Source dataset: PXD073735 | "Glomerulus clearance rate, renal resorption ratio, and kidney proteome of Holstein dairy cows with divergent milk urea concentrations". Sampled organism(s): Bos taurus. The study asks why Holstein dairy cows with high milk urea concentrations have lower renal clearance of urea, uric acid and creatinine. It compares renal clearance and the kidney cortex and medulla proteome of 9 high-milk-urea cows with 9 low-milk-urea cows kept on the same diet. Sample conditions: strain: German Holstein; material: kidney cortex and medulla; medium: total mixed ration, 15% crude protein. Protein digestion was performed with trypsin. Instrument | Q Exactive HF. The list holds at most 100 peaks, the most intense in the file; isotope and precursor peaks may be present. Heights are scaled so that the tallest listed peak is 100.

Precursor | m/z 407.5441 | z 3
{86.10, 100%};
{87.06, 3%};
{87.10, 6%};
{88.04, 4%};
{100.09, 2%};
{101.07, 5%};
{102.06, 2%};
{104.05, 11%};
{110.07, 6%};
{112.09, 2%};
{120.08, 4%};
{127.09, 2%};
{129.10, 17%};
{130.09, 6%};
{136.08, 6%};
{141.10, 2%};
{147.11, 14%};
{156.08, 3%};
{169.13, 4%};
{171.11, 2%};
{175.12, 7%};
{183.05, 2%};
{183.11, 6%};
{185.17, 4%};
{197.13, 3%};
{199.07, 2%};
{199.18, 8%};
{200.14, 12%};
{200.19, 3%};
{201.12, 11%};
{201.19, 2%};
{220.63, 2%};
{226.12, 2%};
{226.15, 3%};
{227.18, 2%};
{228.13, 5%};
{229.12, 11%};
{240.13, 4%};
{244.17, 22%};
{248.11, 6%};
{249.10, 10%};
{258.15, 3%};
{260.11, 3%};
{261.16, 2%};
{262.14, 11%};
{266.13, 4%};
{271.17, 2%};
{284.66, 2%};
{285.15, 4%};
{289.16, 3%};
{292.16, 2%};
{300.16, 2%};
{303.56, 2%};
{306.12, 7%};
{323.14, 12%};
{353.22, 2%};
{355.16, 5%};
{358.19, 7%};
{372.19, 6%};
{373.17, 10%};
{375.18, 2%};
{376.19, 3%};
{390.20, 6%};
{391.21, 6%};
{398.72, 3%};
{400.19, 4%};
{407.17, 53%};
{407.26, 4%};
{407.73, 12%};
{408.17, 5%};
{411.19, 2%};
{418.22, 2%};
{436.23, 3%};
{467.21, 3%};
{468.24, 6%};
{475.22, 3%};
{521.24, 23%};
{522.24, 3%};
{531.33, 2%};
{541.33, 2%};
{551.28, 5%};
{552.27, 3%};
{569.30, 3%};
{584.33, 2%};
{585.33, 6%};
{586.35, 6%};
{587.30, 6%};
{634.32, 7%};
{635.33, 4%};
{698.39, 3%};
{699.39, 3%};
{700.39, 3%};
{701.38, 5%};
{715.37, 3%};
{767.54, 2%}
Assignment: EKDLTLMQDK (high, 99%)
Modifications: none
Formula: C51H89N13O19S
Precursor mass error: -1.1 ppm
Matched intensity: 47%
Cleavages seen: 7 of 9
Protein: Aminomethyltransferase, mitochondrial (AMT, P25285)
Residues: 144-153
Species: Bos taurus
Observed mass: 1219.610 Da
Residues the ladder does not order: E1-K2, L4-T5
Peak assignments: 86.10 -> immonium L/I | 87.10 -> immonium L/I 13C | 88.04 -> immonium D | 101.07 -> immonium Q | 102.06 -> a1 | 104.05 -> immonium M | 129.10 -> y1-H2O | 130.09 -> y1-NH3 | 147.11 -> y1 | 201.12 -> int(DL-CO) | 229.12 -> int(DL) | 240.13 -> b2-H2O | 258.15 -> b2 | 260.11 -> int(MQ) | 262.14 -> y2 | 285.15 -> b5-H2O++ | 355.16 -> b3-H2O | 372.19 -> y3-H2O | 373.17 -> b3 | 390.20 -> y3 | 468.24 -> b4-H2O | 521.24 -> y4 | 522.24 -> y4 13C | 569.30 -> b5-H2O | 587.30 -> b5 | 634.32 -> y5 | 635.33 -> y5 13C | 700.39 -> b6